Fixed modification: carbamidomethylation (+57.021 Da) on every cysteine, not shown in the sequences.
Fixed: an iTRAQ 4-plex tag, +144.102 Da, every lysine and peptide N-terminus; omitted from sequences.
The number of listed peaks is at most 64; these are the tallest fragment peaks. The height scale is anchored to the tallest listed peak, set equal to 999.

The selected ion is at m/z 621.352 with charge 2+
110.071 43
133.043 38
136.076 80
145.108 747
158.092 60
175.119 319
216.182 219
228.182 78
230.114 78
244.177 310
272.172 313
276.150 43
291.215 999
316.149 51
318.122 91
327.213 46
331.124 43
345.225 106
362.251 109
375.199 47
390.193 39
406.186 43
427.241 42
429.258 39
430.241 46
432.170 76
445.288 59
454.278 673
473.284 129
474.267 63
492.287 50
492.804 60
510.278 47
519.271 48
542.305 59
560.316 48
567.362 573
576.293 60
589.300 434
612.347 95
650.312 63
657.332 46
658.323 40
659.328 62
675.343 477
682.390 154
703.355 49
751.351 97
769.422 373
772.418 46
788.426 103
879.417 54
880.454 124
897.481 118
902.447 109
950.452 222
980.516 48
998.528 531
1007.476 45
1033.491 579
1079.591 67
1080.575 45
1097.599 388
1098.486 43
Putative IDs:
  VTQSDLYK	high
PTMs: only the fixed ones | Formula: C50[13C]6H92N12[15N]2O17 | Explained intensity: 62% | Taxon: Mus musculus | Neutral mass: 1240.689 Da | Order not fixed by the main ion series: none
Labelled peaks: 291.22 y1; 145.11 cleaved tag; 454.28 y2; 567.36 y3; 998.53 y7; 675.34 b5; 769.42 y5; 244.18 b1; 216.18 a1; 682.39 y4; 473.28 b3; 880.45 y6-NH3; 897.48 y6; 345.23 b2; 788.43 b6; 612.35 precursor-H2O^2+; 136.08 immonium Y; 230.11 internal-TQ; 432.17 internal-TQSD; 542.31 b4-H2O; 445.29 a3; 316.15 internal-SDL; 980.52 y7-H2O; 560.32 b4; 327.21 b2-H2O; 657.33 b5-H2O; 331.12 internal-QSD; 658.32 b5-NH3

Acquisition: Sample: Mus musculus. Recorded for this sample: material: sperm; itraq mix: Cmtm4 knockout and wild type. Enzyme used for proteolysis: trypsin. Acquired on Q Exactive.